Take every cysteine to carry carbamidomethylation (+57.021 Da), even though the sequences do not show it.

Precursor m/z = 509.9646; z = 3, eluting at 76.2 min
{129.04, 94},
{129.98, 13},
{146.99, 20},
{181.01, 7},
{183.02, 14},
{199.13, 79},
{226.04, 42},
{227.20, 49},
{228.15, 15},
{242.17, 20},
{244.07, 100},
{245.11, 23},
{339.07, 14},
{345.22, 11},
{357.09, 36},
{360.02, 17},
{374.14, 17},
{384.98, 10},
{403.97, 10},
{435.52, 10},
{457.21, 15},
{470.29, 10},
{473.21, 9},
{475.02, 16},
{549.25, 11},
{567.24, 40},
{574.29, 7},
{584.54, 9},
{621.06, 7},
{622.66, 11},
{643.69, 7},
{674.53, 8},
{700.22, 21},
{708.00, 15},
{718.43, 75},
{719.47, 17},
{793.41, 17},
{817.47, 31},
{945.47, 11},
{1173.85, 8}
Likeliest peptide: LLQDIKVPEFTPK
ID confidence: 0.99
Mods: none | Formula: C72H118N16O20 | Bonds covered: 9 of 12 | Source protein: E1 ubiquitin-activating enzyme (uba1, A0A8M2B975) | Protein positions: 790-802 | Residues the ladder does not order: Q3-D4, P8-F10
Matched peaks: 129.04 (y1-H2O) | 146.99 (y1) | 199.13 (a2) | 227.20 (b2) | 244.07 (y2) | 345.22 (y3) | 360.02 (y6²⁺) | 470.29 (b4) | 473.21 (y8²⁺) | 708.00 (y12²⁺) | 718.43 (y6) | 719.47 (y6 M+1) | 817.47 (y7) | 945.47 (y8)

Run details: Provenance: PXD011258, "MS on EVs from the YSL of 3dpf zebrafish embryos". The biological material was derived from Danio rerio. Proteins were proteolysed with trypsin. Setup: LTQ Orbitrap, HCD. Fragments were measured at unit resolution, so match them within 0.5 m/z.